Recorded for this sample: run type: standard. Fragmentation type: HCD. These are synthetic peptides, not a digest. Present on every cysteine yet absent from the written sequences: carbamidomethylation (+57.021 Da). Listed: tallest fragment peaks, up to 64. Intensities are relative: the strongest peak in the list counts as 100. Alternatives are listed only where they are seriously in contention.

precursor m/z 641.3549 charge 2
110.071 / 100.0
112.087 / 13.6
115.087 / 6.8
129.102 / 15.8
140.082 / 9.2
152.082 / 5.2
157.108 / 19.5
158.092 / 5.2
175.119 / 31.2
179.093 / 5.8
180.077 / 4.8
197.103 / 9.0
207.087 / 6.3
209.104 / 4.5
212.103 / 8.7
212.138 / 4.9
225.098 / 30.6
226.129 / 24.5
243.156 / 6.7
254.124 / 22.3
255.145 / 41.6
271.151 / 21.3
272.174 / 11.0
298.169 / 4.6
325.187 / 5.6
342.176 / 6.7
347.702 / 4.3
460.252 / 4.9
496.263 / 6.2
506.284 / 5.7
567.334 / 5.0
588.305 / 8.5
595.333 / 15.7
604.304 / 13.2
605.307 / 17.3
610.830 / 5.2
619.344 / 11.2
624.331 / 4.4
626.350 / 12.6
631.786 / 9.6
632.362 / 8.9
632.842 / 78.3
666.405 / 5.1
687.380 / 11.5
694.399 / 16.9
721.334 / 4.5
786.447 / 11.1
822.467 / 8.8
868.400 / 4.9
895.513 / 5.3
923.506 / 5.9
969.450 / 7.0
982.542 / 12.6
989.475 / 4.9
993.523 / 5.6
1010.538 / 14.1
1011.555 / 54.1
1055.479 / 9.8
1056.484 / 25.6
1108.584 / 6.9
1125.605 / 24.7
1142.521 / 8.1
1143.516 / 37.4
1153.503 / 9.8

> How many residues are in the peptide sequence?
Number of residues: 11.

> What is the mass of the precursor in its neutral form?
(m/z − 1.00728) × 2 = 1280.695 Da.

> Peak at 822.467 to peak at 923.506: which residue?
The peaks are 101.039 apart, matching threonine (T) with residue mass 101.048.

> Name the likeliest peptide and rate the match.
RNPQVVQTSPR
Confidence: 99%

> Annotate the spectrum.
p-NH3^2+ = 632.842; y9 = 1011.555; y2-NH3 = 255.145; y1 = 175.119; y10 = 1125.605; b2-NH3 = 254.124; b2 = 271.151; y1-H2O = 157.108; b6 = 694.399; b5 = 595.333; b9 = 1010.538; immonium R-NH3 = 112.087; a9 = 982.542; y6 = 687.380; y7 = 786.447; y2 = 272.174; b7 = 822.467; internal-NP = 212.103; y5 = 588.305; y10-NH3 = 1108.584; a2 = 243.156; y3-NH3 = 342.176; b4 = 496.263; b8 = 923.506; y9^2+ = 506.284; b9-NH3 = 993.523; internal-PQV = 325.187; a8 = 895.513; y1-NH3 = 158.092; a6 = 666.405; a5 = 567.334; y4 = 460.252; b5^2+ = 298.169; b6^2+ = 347.702

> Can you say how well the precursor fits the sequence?
That is an error of +0.2 ppm, since the calculated m/z is 641.3547.

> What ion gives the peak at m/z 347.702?
The signal at m/z 347.702 corresponds to b6^2+, namely the first 6 residues (RNPQVV), charge 2+.